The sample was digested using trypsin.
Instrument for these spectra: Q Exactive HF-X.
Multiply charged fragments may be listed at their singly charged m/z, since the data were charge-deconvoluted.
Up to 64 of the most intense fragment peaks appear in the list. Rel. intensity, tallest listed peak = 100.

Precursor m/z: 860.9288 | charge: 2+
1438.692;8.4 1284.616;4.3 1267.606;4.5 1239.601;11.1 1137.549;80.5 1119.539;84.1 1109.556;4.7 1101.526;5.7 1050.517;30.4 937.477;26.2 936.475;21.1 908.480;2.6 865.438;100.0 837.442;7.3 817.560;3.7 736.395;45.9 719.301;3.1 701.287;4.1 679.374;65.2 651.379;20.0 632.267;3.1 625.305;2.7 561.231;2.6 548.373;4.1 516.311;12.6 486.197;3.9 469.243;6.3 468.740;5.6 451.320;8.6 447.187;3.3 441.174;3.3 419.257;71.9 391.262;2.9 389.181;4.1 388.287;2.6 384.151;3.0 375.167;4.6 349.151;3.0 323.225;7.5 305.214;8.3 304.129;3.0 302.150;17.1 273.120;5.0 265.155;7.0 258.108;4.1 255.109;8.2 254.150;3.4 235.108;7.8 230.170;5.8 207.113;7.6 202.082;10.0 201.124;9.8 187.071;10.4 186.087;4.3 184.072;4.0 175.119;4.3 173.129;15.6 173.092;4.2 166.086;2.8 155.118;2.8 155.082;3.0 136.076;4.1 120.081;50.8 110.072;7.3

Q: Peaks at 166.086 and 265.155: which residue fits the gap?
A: The observed gap, 99.069, agrees with the residue mass of valine (V), 99.068.

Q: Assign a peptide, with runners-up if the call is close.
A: [TMTpro]-NPYGEANSFATVF
Assignment confidence: almost certain, 99%

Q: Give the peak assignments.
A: 166.086 [y1+], 265.155 [y2+], 419.257 [b1+], 516.311 [b2+], 679.374 [b3+], 736.395 [b4+], 865.438 [b5+], 936.475 [b6+], 1050.517 [b7+], 1137.549 [b8+], 1284.616 [b9+], 1119.539 [b8-H2O+], 1438.692 [b11-H2O+], 391.262 [a1+], 651.379 [a3+], 837.442 [a5+], 908.480 [a6+], 1109.556 [a8+], 155.082 [AT-H2O internal], 173.092 [AT internal], 173.129 [TV-CO internal], 184.072 [NS-H2O internal], 186.087 [AN internal], 187.071 [GE internal], 201.124 [TV internal], 202.082 [NS internal], 207.113 [SF-CO internal], 235.108 [SF internal], 255.109 [ANS-H2O internal], 258.108 [GEA internal], 273.120 [ANS internal], 349.151 [NSF internal], 447.187 [PYGE internal], 632.267 [PYGEAN internal], 120.081 [imm F], 136.076 [imm Y], 305.214 [whole tag]